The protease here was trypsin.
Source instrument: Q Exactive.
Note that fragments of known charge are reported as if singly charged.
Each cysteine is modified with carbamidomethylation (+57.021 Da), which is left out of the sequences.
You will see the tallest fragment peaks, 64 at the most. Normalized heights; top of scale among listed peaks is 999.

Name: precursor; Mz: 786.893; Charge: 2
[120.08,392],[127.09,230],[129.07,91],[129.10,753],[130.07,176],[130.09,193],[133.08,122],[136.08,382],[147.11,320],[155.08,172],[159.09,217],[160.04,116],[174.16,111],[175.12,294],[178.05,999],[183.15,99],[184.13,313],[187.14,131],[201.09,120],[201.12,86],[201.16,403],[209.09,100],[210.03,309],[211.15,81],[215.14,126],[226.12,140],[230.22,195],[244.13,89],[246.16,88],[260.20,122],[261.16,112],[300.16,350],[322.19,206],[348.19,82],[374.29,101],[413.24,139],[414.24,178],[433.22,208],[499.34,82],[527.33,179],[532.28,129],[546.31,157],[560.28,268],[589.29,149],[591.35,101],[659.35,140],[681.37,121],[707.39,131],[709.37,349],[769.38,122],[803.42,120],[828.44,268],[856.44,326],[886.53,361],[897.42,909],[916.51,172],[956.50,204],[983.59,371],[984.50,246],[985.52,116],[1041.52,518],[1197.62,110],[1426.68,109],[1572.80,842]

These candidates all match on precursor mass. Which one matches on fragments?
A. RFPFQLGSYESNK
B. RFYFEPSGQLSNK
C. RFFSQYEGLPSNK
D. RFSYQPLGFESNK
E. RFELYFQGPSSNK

It's E: RFELYFQGPSSNK.

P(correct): 99%
Annotated peaks: y1 +K (147.11), y2 +N (261.16), y3 +S (348.19), y5 +PS (532.28), y6 +G (589.29), b3 +RFE (433.22), b4 +L (546.31), b5 +Y (709.37), b6 +F (856.44), b7 +Q (984.50), b8 +G (1041.52), b12 (1426.68), y1-H2O (129.10), y1-NH3 (130.09), y2-NH3 (244.13), a6 (828.44), precursor (1572.80), F immonium (120.08), Y immonium (136.08)